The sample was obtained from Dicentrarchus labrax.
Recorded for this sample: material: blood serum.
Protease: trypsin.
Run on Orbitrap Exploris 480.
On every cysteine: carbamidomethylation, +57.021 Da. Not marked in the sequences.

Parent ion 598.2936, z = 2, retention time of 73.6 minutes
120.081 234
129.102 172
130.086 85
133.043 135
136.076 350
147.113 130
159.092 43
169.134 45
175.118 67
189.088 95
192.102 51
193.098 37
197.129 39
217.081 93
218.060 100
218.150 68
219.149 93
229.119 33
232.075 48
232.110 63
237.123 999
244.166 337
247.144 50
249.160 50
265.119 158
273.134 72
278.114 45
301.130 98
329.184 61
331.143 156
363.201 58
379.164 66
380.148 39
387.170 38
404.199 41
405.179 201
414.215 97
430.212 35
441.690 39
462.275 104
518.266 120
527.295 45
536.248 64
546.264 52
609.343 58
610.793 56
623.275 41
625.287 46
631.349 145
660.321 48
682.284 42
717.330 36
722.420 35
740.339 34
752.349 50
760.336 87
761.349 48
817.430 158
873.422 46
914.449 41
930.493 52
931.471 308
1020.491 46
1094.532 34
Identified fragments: none
Possible peptides: unassigned
Neutral mass: 1194.573 Da